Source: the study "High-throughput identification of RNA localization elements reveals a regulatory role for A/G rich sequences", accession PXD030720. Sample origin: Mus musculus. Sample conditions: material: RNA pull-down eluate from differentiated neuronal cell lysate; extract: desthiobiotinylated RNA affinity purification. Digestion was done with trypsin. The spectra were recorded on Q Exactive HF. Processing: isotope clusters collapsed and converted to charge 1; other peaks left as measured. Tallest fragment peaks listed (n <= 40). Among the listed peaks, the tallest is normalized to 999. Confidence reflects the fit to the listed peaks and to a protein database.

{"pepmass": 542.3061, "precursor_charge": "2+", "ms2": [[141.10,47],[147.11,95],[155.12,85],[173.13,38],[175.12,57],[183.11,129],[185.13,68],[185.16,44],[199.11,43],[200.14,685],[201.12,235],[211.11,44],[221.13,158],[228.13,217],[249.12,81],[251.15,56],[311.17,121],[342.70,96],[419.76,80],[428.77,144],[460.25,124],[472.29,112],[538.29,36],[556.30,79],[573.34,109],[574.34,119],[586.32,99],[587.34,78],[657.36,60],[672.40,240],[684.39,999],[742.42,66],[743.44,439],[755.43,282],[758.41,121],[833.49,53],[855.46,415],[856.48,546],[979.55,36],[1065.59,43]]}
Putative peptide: NLTAPPTLEK (0.99)
Mods: none
Chemical formula: C48H82N12O16
Mass error: +0.4 ppm
Share of listed intensity explained: 49%
Source protein: Pleckstrin homology domain-containing family A member 2 (Plekha2, Q9ERS5)
Taxon: Mus musculus
Order not shown by the fragments: N1-L2, P6-E9
Peak identities: {"y1": 147.11, "y5": 587.34, "y6": 684.39, "y6²⁺": 342.70, "y7": 755.43, "y8": 856.48, "b2": 228.13, "b2-NH3": 211.11, "b3-H2O": 311.17, "a2": 200.14, "PT internal": 199.11, "PPTLE internal": 538.29}